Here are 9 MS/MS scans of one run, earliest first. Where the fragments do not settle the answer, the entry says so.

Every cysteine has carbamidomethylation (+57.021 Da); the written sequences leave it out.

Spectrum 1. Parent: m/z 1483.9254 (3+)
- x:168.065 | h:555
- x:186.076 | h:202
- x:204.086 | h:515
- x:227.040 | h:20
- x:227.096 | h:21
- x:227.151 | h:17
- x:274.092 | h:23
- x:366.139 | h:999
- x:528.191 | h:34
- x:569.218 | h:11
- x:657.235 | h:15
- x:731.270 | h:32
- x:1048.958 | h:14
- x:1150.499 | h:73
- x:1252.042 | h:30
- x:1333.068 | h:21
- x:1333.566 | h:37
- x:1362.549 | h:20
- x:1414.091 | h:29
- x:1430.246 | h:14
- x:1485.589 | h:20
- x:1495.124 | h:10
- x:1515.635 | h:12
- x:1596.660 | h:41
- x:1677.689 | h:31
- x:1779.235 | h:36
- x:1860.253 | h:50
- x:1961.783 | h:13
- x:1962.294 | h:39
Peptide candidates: no peptide assigned
Measured neutral mass: 4448.754 Da

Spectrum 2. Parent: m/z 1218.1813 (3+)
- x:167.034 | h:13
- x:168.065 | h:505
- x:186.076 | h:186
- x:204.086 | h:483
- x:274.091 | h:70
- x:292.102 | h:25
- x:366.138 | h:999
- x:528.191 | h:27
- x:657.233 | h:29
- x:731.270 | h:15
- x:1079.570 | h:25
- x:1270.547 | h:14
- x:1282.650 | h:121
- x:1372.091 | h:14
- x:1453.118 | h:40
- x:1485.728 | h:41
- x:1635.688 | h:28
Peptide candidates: no reliable match
Measured neutral mass: 3651.522 Da

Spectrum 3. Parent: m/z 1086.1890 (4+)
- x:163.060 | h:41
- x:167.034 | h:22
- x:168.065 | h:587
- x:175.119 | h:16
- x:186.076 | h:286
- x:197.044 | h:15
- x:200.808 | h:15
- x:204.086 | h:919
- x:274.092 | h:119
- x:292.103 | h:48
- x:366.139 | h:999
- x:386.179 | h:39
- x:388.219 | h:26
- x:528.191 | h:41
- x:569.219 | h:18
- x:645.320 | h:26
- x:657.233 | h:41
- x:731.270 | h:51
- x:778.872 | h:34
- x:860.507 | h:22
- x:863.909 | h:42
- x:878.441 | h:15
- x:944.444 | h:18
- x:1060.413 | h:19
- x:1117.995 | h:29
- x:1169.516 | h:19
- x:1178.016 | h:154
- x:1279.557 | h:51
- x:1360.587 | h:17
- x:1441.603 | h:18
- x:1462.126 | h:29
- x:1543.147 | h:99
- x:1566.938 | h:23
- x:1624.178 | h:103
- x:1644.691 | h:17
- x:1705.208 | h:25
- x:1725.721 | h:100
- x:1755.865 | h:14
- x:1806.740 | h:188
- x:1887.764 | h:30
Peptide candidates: no reliable match
Measured neutral mass: 4340.727 Da

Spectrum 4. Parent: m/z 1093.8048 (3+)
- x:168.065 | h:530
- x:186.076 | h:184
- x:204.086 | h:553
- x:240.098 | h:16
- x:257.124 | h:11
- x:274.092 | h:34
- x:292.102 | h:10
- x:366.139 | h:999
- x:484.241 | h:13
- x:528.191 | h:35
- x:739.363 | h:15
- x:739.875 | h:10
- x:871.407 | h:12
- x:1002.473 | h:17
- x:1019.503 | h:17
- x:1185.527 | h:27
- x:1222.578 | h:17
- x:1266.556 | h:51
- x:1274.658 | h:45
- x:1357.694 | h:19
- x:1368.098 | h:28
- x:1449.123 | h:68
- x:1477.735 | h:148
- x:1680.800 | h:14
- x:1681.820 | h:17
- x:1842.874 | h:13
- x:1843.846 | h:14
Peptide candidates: none found
Measured neutral mass: 3278.393 Da

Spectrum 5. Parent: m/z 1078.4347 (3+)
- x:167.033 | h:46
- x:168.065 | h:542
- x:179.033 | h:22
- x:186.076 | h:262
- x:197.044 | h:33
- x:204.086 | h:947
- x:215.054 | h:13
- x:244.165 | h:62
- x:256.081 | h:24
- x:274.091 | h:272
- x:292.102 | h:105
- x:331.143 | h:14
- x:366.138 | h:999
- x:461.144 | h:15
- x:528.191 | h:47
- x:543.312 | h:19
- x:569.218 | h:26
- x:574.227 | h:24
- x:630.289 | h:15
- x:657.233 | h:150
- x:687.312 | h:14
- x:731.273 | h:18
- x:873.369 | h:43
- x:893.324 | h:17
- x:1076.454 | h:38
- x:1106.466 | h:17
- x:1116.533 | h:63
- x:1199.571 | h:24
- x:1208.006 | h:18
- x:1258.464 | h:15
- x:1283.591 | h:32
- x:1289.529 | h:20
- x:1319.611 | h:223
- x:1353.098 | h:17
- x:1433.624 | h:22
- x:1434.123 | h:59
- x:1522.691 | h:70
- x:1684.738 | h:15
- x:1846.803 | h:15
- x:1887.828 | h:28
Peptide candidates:
1. N(HexNAc5Hex5NeuAc1)ECGILADPK (prob. 90%)
Elemental formula: C127H209N19O75S | Calculated monoisotopic mass: 3232.2845 Da | Share of listed intensity explained: 89% | Measured neutral mass: 3232.282 Da
Ion assignments:
ion	m/z
HexNAc-2H2O	168.065
HexNAc-H2O	186.076
HexNAc	204.086
y2	244.165
NeuAc-H2O	274.091
NeuAc	292.102
int CGI	331.143
HexHexNAc	366.138
b4	461.144
Hex2HexNAc	528.191
y5	543.312
b5	574.227
HexHexNAcNeuAc	657.233
b6	687.312
b8	873.369
Y0	1116.533
Y1	1319.611
Y2	1522.691
Y3	1684.738
Y4	1846.803

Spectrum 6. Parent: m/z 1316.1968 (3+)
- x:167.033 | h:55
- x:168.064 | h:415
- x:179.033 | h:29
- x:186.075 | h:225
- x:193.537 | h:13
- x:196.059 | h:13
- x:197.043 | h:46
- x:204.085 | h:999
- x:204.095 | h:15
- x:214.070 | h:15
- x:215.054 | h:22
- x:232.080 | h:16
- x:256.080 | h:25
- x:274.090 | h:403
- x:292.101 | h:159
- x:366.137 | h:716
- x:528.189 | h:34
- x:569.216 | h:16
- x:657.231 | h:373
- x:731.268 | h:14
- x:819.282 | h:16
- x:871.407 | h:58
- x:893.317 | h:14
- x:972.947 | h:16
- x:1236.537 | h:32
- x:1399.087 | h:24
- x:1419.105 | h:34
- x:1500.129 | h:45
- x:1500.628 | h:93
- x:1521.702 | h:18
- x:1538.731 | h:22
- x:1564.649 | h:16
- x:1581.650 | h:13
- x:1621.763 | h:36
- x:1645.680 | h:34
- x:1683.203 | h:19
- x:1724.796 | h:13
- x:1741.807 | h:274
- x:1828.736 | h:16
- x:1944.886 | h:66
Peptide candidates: unassigned
Measured neutral mass: 3945.569 Da

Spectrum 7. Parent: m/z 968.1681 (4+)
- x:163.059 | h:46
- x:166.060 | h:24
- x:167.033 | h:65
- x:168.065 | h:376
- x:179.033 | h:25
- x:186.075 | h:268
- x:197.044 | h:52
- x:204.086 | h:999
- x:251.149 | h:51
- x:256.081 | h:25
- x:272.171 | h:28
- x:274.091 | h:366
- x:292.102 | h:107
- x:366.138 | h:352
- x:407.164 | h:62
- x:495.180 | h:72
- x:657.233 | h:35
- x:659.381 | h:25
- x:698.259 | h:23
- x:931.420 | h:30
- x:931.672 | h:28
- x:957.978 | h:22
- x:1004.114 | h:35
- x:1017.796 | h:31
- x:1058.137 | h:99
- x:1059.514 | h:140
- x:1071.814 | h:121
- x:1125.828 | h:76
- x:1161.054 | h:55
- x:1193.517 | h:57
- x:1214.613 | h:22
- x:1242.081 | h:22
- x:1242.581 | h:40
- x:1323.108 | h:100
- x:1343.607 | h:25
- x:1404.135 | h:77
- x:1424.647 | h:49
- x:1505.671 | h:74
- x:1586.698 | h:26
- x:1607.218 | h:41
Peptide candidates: no reliable match
Measured neutral mass: 3868.643 Da

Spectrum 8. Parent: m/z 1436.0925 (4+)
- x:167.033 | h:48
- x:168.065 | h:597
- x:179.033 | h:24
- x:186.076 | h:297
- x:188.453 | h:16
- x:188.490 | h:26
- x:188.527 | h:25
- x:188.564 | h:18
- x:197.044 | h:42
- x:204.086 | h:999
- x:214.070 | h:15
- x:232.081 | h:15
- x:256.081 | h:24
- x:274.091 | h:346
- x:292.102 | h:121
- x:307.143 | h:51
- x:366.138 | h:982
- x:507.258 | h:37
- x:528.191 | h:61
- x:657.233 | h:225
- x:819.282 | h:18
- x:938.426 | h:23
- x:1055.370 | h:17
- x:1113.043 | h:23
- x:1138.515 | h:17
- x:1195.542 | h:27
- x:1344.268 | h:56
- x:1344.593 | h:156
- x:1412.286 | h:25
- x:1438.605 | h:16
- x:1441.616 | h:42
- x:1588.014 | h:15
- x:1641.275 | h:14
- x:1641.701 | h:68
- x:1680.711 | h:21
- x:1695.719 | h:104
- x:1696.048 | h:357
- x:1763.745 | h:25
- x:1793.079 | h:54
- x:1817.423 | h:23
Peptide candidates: no confident match
Measured neutral mass: 5740.341 Da

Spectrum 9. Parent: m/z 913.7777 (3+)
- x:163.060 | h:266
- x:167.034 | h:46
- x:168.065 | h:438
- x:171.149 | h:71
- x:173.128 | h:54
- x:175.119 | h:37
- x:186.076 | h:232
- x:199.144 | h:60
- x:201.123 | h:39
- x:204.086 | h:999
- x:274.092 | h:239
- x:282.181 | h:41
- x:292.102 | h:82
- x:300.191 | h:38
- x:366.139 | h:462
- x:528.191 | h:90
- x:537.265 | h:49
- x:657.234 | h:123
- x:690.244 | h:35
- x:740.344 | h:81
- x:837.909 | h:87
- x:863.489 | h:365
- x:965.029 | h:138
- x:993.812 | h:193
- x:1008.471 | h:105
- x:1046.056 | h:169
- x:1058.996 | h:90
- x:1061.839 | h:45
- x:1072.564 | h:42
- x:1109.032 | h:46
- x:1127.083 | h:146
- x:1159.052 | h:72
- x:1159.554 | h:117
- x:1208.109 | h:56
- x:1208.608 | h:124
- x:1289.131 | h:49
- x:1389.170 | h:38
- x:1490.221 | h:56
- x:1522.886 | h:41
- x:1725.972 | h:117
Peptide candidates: no reliable match
Measured neutral mass: 2738.311 Da

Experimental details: Proteins digested either in solution (ISD) or by protein aggregation capture (PAC); optional plasma pretreatments coded SMSC and RPR; LC-MS/MS proteomics. The digestion used trypsin. Ion dissociation was performed by HCD.